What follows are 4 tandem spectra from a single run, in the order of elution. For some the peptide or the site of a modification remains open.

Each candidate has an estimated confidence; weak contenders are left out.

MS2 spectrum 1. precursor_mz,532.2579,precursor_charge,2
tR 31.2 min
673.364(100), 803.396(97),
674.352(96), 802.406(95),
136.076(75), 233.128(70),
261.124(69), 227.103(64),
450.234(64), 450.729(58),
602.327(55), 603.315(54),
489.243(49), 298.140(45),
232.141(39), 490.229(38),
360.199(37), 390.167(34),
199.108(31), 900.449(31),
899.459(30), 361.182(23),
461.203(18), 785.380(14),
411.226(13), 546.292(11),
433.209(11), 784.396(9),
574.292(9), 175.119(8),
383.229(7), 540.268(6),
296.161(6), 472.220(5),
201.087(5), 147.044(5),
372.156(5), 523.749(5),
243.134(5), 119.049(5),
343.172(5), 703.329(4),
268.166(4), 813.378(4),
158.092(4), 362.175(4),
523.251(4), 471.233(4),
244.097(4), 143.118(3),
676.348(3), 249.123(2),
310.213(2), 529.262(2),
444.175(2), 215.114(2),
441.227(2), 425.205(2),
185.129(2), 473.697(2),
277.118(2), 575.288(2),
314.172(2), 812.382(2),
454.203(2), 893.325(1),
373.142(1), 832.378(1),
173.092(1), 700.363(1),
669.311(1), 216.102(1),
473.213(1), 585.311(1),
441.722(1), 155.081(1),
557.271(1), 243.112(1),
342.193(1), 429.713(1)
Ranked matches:
1. YPEALEQ(+0.98)GR, very high
Mods: deamidation on Q7
Protein: Interleukin-36 gamma (IL36G, Q9NZH8)
Protein positions: 63-71
Precursor neutral mass: 1062.501 Da
Labelled peaks: y(7) = 803.396 | y(6) = 674.352 | Imm-Y = 136.076 | a(2) = 233.128 | b(2) = 261.124 | int(PE) = 227.103 | y(8)²⁺ = 450.729 | y(5) = 603.315 | int(PEA) = 298.140 | y(2) = 232.141 | y(4) = 490.229 | b(3) = 390.167 | int(PE-CO) = 199.108 | y(8) = 900.449 | y(3) = 361.182 | b(4) = 461.203 | y(7)-H2O = 785.380 | int(PEAL) = 411.226 | a(4) = 433.209 | b(5) = 574.292 | y(1) = 175.119 | int(PEALE) = 540.268 | int(EAL-H2O) = 296.161 | y(4)-H2O = 472.220 | int(EA) = 201.087 | b(3)-H2O = 372.156 | precursor-NH3²⁺ = 523.749 | int(LE) = 243.134 | y(3)-H2O = 343.172 | b(6) = 703.329 | y(1)-NH3 = 158.092 | a(3) = 362.175 | precursor-H2O²⁺ = 523.251 | y(2)-NH3 = 215.114 | int(AL) = 185.129 | int(EAL) = 314.172 | b(7) = 832.378 | int(EA-CO) = 173.092 | int(PEALEQ(+0.98)) = 669.311 | y(5)-H2O = 585.311 | y(8)-H2O²⁺ = 441.722 | b(2)-H2O = 243.112

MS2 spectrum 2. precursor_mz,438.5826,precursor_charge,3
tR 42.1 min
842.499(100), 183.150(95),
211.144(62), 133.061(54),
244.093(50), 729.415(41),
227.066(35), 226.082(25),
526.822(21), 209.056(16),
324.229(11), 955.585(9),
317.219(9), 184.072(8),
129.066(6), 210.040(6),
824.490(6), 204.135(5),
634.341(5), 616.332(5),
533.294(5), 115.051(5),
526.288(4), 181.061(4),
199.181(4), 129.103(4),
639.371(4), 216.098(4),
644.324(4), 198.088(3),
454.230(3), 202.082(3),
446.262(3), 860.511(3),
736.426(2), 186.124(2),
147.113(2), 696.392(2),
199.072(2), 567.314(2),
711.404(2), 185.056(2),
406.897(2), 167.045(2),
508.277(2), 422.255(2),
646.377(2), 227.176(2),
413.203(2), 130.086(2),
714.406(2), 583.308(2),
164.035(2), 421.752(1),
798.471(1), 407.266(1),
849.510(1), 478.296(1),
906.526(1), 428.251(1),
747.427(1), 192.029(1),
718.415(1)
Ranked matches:
1. DQPIILTSELGK, very high
Mods: none
Protein: Interleukin-36 gamma (IL36G, Q9NZH8)
Protein positions: 146-157
Precursor neutral mass: 1312.726 Da
Labelled peaks: y(8)-H2O = 842.499 | int(PI-CO) = 183.150 | int(PI) = 211.144 | b(2) = 244.093 | y(7)-H2O = 729.415 | b(2)-NH3 = 227.066 | b(2)-H2O = 226.082 | y(10)-H2O²⁺ = 526.822 | int(PII) = 324.229 | y(9)-H2O = 955.585 | y(3) = 317.219 | y(2) = 204.135 | y(6) = 634.341 | y(6)-H2O = 616.332 | y(5) = 533.294 | int(II-CO) = 199.181 | y(1)-H2O = 129.103 | a(2) = 216.098 | b(4) = 454.230 | y(4) = 446.262 | y(8) = 860.511 | y(2)-H2O = 186.124 | y(1) = 147.113 | b(5) = 567.314 | int(II) = 227.176 | y(1)-NH3 = 130.086 | y(8)-H2O²⁺ = 421.752 | y(9)-H2O²⁺ = 478.296 | y(4)-H2O = 428.251 | y(7) = 747.427

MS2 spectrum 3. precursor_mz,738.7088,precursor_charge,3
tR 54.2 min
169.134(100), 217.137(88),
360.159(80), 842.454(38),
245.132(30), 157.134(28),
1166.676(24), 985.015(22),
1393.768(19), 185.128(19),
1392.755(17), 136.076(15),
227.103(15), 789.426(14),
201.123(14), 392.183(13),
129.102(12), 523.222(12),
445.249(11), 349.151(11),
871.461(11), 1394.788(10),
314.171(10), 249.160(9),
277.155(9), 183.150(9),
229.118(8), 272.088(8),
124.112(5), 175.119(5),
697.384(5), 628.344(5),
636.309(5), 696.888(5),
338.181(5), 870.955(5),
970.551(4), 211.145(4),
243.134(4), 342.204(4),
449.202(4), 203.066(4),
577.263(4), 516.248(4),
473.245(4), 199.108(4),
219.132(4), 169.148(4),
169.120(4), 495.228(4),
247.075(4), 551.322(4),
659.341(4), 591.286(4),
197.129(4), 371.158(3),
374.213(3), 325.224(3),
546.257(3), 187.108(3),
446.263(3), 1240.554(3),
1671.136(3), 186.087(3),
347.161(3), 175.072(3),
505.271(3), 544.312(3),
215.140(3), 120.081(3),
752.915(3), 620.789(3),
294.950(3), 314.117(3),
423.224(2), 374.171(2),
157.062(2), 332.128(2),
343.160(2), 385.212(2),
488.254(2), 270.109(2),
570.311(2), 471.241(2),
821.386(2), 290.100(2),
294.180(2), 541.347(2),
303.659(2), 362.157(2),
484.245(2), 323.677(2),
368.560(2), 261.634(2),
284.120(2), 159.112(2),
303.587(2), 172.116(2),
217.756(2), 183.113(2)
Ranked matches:
1. IMDLYGQPEPVKPFLFYR selected as M+1, high
Mods: none
Protein: Interleukin-36 gamma (IL36G, Q9NZH8)
Protein positions: 104-121
Precursor neutral mass: 2213.105 Da (M+1 peak)
Labelled peaks: int(PV-CO) = 169.134 | a(2) = 217.137 | b(3) = 360.159 | y(6) = 842.454 | b(2) = 245.132 | y(9) = 1166.676 | y(16)²⁺ = 985.015 | y(11)+i = 1393.768 | y(11) = 1392.755 | Imm-Y = 136.076 | int(PE) = 227.103 | y(13)²⁺ = 789.426 | int(DL-CO) = 201.123 | int(DLY) = 392.183 | int(MDLY) = 523.222 | a(4) = 445.249 | int(YGQ) = 349.151 | y(14)²⁺+i = 871.461 | int(LY-CO) = 249.160 | int(LY) = 277.155 | int(DL) = 229.118 | y(1) = 175.119 | y(11)²⁺+i = 697.384 | b(5) = 636.309 | y(11)²⁺ = 696.888 | y(2) = 338.181 | y(14)²⁺ = 870.955 | y(7) = 970.551 | int(DLYG) = 449.202 | b(4) = 473.245 | int(PE-CO) = 199.108 | int(MD) = 247.075 | int(PEPVK) = 551.322 | int(PV) = 197.129 | int(PVK) = 325.224 | int(GQ) = 186.087 | Imm-F = 120.081 | int(PEPV) = 423.224 | b(7) = 821.386

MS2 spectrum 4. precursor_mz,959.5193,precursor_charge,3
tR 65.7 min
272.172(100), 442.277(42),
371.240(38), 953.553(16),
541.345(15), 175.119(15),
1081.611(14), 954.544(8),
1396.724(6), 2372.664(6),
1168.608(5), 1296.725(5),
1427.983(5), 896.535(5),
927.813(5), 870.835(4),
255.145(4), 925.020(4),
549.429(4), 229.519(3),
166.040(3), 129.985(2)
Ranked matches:
1. PITGTINDLNQQVWTLQGQNLVAVPR selected as M+1, moderate
Precursor neutral mass: 2875.536 Da (M+1 peak)
Labelled peaks: y(2) = 272.172 | y(4) = 442.277 | y(3) = 371.240 | y(9) = 953.553 | y(5) = 541.345 | y(1) = 175.119 | y(10) = 1081.611 | y(8) = 896.535 | y(2)-NH3 = 255.145

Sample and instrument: Species sampled: Homo sapiens. The protease here was trypsin. Method used for fragmentation: HCD.